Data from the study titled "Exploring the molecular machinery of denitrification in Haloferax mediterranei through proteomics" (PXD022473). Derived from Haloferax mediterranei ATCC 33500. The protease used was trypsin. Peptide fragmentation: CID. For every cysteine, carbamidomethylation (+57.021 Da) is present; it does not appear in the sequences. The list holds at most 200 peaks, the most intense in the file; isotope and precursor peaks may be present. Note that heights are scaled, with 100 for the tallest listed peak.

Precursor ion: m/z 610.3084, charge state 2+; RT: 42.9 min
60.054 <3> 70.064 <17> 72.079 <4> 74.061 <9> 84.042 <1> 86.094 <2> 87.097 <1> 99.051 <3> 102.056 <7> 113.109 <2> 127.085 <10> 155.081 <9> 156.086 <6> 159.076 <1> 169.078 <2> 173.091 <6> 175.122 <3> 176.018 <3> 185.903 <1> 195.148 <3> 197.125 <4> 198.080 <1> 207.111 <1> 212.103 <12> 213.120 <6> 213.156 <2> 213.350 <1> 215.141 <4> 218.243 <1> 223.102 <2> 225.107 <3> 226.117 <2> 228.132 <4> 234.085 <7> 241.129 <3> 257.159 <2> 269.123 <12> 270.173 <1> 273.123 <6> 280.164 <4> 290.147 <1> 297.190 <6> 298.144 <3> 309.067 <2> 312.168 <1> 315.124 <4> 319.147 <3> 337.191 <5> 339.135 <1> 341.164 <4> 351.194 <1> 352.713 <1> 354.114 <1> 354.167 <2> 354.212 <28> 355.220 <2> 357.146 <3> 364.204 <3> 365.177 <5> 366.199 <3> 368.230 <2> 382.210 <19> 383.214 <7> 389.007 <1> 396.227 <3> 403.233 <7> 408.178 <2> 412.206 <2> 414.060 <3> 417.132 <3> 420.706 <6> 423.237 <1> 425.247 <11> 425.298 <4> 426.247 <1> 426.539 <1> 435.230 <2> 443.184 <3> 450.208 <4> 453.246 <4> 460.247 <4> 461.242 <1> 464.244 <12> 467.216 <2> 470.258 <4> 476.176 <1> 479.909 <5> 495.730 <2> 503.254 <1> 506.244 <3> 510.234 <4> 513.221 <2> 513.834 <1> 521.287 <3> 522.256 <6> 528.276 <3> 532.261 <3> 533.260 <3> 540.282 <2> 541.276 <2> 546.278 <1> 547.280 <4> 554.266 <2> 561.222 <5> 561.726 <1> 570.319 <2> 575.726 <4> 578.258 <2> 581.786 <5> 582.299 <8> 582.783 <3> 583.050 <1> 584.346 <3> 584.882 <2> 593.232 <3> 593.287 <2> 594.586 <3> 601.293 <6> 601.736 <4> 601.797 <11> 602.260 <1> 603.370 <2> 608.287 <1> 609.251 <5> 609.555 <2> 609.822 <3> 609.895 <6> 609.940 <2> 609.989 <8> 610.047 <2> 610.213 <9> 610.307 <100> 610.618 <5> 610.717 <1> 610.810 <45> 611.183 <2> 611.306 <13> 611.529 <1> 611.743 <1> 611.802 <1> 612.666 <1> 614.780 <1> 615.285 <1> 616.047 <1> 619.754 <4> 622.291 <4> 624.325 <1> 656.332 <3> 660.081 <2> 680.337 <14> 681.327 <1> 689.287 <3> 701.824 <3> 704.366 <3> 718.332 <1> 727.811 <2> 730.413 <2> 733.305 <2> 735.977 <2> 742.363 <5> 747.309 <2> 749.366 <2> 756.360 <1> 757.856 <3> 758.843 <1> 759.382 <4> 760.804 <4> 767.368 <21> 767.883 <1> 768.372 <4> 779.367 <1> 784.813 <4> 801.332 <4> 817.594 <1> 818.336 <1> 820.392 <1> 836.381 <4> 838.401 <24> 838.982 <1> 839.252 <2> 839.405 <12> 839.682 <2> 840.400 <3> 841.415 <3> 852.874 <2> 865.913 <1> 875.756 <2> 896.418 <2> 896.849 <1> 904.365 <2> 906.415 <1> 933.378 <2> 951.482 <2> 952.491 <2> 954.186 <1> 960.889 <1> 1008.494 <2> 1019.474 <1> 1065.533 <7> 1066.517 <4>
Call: GPGGIASGYGIDR
Match probability: 0.99
Calculated monoisotopic mass: 1218.5993 Da; Explained intensity: 50%; Neutral mass: 1218.602 Da; Stretches of unproven order: G8-Y9
Assignments: 70.064 imm. P, 86.094 imm. L/I, 127.085 a2, 155.081 b2, 175.122 y1, 212.103 b3, 228.132 internal GGI, 241.129 a4, 269.123 b4, 273.123 y2-NH3, 290.147 y2, 354.212 a5, 364.204 b5-H2O, 382.210 b5, 383.214 b5 13C, 396.227 internal PGGIA, 403.233 y3, 435.230 b6-H2O, 453.246 b6, 460.247 y4, 533.260 y11++, 540.282 b7, 581.786 y12++, 601.293 prec-H2O++, 601.797 prec-NH3++, 610.307 prec++, 610.810 prec++ 13C, 611.306 prec++ 13C2, 611.802 prec++ 13C3, 680.337 y6, 742.363 b9-H2O, 749.366 y7-H2O, 767.368 y7, 768.372 y7 13C, 820.392 y8-H2O, 838.401 y8, 839.405 y8 13C, 951.482 y9, 952.491 y9 13C, 1008.494 y10, 1065.533 y11